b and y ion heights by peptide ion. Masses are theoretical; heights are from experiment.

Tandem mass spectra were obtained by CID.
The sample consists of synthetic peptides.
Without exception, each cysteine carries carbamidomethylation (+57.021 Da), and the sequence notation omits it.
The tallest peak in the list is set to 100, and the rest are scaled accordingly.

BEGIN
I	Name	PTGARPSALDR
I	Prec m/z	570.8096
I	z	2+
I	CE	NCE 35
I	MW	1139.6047
Mass & norm. int. & assignment \\
175.1190 & 18 & y1 \\
199.1077 & 1 & b2 \\
256.1292 & 2 & b3 \\
327.1663 & 1 & b4 \\
329.6796 & 1 & y6++ \\
403.2299 & 1 & y3 \\
407.7301 & 1 & y7++ \\
426.2403 & 1 & b9++ \\
443.2487 & 2 & y8++ \\
471.7594 & 4 & y9++ \\
474.2671 & 5 & y4 \\
483.2674 & 16 & b5 \\
522.2833 & 9 & y10++ \\
561.2991 & 100 & y5 \\
658.3519 & 35 & y6 \\
667.3522 & 2 & b7 \\
738.3893 & 5 & b8 \\
851.4734 & 8 & b9 \\
966.5003 & 90 & b10 \\
END

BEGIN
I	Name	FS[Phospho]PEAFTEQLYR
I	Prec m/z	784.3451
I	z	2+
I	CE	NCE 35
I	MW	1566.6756
Mass & norm. int. & assignment \\
315.0740 & 8 & b2 \\
338.1823 & 15 & y2 \\
451.2664 & 12 & y3 \\
514.2640 & 45 & y8++ \\
541.1694 & 8 & b4 \\
578.7853 & 1 & y9++ \\
579.3250 & 20 & y4 \\
612.2065 & 12 & b5 \\
627.3117 & 100 & y10++ \\
708.3675 & 20 & y5 \\
710.8109 & 6 & y11++ \\
759.2750 & 6 & b6 \\
809.4152 & 59 & y6 \\
956.4836 & 68 & y7 \\
989.3652 & 2 & b8 \\
1027.5208 & 27 & y8 \\
1117.4238 & 4 & b9 \\
1156.5634 & 5 & y9 \\
1230.5078 & 1 & b10 \\
1253.6161 & 34 & y10 \\
1393.5712 & 4 & b11 \\
END

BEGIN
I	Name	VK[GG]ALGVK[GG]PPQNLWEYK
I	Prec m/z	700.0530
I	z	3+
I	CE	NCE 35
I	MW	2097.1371
Mass & norm. int. & assignment \\
310.1761 & 4 & y2 \\
313.1526 & 1 & y4++ \\
341.7159 & 2 & b6++ \\
342.2136 & 4 & b2 \\
413.2507 & 3 & b3 \\
439.2187 & 1 & y3 \\
462.7849 & 17 & b7++ \\
511.3113 & 2 & b8++ \\
526.3348 & 6 & b4 \\
539.2719 & 1 & y8++ \\
559.8376 & 2 & b9++ \\
583.3562 & 6 & b5 \\
587.7982 & 100 & y9++ \\
623.8669 & 4 & b10++ \\
625.2980 & 4 & y4 \\
680.8884 & 10 & b11++ \\
682.4246 & 36 & b6 \\
708.8671 & 4 & y10++ \\
737.4304 & 1 & b12++ \\
738.3821 & 9 & y5 \\
758.4014 & 2 & y11++ \\
786.9121 & 5 & y12++ \\
830.4701 & 2 & b13++ \\
843.4541 & 4 & y13++ \\
852.4250 & 4 & y6 \\
878.9727 & 13 & y14++ \\
894.9914 & 5 & b14++ \\
924.5625 & 30 & b7 \\
976.5231 & 2 & b15++ \\
980.4836 & 1 & y7 \\
1077.5364 & 5 & y8 \\
1174.5891 & 32 & y9 \\
END

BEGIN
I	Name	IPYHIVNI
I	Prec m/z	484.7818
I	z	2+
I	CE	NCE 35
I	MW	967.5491
Mass & norm. int. & assignment \\
211.1441 & 4 & b2 \\
246.1448 & 30 & y2 \\
345.2133 & 7 & y3 \\
362.2130 & 6 & b6++ \\
374.2074 & 1 & b3 \\
419.2345 & 100 & b7++ \\
428.2398 & 45 & y7++ \\
458.2973 & 3 & y4 \\
511.2664 & 6 & b4 \\
595.3562 & 1 & y5 \\
624.3504 & 15 & b5 \\
723.4188 & 63 & b6 \\
758.4196 & 7 & y6 \\
837.4617 & 26 & b7 \\
855.4723 & 18 & y7 \\
END

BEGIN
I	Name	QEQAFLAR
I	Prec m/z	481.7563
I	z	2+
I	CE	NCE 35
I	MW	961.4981
Mass & norm. int. & assignment \\
175.1190 & 6 & y1 \\
246.1561 & 50 & y2 \\
258.1085 & 6 & b2 \\
353.2057 & 12 & y6++ \\
359.2401 & 100 & y3 \\
506.3085 & 69 & y4 \\
577.3456 & 31 & y5 \\
705.4042 & 19 & y6 \\
END

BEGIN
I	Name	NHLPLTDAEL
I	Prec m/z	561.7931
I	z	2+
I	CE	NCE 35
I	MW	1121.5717
Mass & norm. int. & assignment \\
261.1445 & 3 & y2 \\
332.1816 & 1 & y3 \\
365.1932 & 4 & b3 \\
396.2060 & 2 & b7++ \\
431.7245 & 19 & b8++ \\
447.2086 & 3 & y4 \\
496.2458 & 100 & b9++ \\
504.7717 & 2 & y9++ \\
548.2562 & 6 & y5 \\
575.3300 & 11 & b5 \\
676.3777 & 8 & b6 \\
758.3931 & 2 & y7 \\
791.4046 & 8 & b7 \\
862.4418 & 18 & b8 \\
991.4843 & 18 & b9 \\
END

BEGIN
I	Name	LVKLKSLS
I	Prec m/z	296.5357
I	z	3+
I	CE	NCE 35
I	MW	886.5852
Mass & norm. int. & assignment \\
106.0499 & 18 & y1 \\
213.1598 & 15 & b2 \\
217.6341 & 4 & y4++ \\
219.1339 & 9 & y2 \\
227.6730 & 2 & b4++ \\
274.1761 & 2 & y5++ \\
335.2365 & 3 & b6++ \\
338.2236 & 24 & y6++ \\
387.7578 & 100 & y7++ \\
391.7786 & 30 & b7++ \\
434.2609 & 2 & y4 \\
454.3388 & 1 & b4 \\
547.3450 & 4 & y5 \\
669.4658 & 1 & b6 \\
END

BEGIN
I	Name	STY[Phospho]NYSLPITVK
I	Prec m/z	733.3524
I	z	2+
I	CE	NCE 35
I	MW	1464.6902
Mass & norm. int. & assignment \\
246.1812 & 1 & y2 \\
347.2289 & 9 & y3 \\
432.1166 & 3 & b3 \\
460.3130 & 2 & y4 \\
546.1595 & 6 & b4 \\
557.3657 & 100 & y5 \\
639.3125 & 3 & y10++ \\
670.4498 & 21 & y6 \\
689.8364 & 3 & y11++ \\
709.2229 & 24 & b5 \\
757.4818 & 55 & y7 \\
796.2549 & 6 & b6 \\
909.3390 & 22 & b7 \\
920.5452 & 15 & y8 \\
1034.5880 & 13 & y9 \\
1119.4758 & 5 & b9 \\
1220.5234 & 1 & b10 \\
1277.6177 & 10 & y10 \\
1319.5919 & 4 & b11 \\
END